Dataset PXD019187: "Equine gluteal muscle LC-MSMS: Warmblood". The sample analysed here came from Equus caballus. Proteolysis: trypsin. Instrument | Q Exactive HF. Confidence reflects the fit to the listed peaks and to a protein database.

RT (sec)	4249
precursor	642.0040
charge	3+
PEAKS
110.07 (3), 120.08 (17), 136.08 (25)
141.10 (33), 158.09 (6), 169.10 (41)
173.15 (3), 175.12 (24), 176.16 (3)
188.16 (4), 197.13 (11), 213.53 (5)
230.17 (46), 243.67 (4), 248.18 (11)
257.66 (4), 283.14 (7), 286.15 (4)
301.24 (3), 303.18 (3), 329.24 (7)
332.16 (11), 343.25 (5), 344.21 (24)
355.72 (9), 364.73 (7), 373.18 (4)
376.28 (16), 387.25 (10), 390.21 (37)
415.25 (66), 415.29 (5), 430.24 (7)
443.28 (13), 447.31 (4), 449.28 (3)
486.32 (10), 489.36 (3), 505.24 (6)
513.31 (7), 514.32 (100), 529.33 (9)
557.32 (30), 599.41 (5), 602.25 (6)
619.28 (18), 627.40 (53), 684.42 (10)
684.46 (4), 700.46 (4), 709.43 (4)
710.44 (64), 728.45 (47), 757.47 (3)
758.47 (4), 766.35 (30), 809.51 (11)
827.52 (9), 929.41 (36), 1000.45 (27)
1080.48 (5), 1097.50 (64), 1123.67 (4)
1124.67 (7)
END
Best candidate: [TMT6plex]-NAVITVPAYFNDSQR
How sure: 99%
Chemical formula: C83[13C]4H135N22[15N]O26; Mass error: -7.9 ppm; Matched intensity: 80%; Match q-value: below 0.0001; Observed mass: 1922.990 Da
Explained peaks:
| m/z | ion |
|---|---|
| 120.08 | Imm-F |
| 136.08 | Imm-Y |
| 141.10 | int PA-CO |
| 158.09 | y1-NH3+ |
| 169.10 | int PA |
| 175.12 | y1+ |
| 197.13 | int VP |
| 230.17 | intact tag |
| 286.15 | y2-NH3+ |
| 303.18 | y2+ |
| 332.16 | int PAY |
| 344.21 | b1+ |
| 373.18 | y3-NH3+ |
| 387.25 | a2+ |
| 390.21 | y3+ |
| 415.25 | b2+ |
| 486.32 | a3+ |
| 505.24 | y4+ |
| 514.32 | b3+ |
| 599.41 | a4+ |
| 602.25 | y5-NH3+ |
| 619.28 | y5+ |
| 627.40 | b4+ |
| 700.46 | a5+ |
| 710.44 | b5-H2O+ |
| 728.45 | b5+ |
| 766.35 | y6+ |
| 809.51 | b6-H2O+ |
| 827.52 | b6+ |
| 929.41 | y7+ |
| 1000.45 | y8+ |
| 1080.48 | y9-NH3+ |
| 1097.50 | y9+ |